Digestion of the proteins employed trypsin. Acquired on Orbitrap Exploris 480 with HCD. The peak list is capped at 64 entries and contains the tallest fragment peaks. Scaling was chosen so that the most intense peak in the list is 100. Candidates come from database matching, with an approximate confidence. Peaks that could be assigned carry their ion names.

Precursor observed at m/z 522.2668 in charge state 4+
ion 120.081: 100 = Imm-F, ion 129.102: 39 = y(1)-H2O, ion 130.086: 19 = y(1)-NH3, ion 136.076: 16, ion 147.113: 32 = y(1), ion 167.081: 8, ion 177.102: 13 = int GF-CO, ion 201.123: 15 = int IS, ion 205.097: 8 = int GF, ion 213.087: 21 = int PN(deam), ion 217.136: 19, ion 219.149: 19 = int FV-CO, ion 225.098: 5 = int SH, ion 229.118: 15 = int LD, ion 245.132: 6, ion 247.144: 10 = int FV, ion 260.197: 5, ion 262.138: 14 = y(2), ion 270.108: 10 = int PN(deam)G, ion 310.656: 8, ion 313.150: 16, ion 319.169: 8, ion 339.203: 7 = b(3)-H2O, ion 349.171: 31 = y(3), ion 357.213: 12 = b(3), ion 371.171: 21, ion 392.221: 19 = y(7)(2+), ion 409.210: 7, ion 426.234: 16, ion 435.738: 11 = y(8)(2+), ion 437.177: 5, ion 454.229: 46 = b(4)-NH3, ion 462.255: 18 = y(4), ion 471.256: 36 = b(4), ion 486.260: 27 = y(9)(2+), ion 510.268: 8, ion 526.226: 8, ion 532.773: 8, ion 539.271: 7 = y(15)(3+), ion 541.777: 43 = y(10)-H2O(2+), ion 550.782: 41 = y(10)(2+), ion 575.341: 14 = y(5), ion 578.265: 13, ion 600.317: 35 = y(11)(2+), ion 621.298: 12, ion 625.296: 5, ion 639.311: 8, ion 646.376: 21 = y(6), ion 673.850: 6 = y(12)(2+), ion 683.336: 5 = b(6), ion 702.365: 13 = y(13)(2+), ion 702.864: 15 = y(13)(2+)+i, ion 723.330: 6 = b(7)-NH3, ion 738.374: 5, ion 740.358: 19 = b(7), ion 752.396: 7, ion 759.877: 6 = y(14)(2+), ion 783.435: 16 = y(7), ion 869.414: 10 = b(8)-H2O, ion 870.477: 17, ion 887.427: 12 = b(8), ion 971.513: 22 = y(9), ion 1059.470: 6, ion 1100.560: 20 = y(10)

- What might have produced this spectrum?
  KLDNPN(deam)GFVETSHAIISDK (high, 98%)

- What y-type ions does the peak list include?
  y1, y2, y3, y4, y5, y6, y7, y8, y9, y10, y11, y12, y13, y14 and y15.

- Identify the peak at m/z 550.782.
  m/z 550.782 corresponds to y(10)(2+), i.e. the last 10 residues (ETSHAIISDK), charge 2+.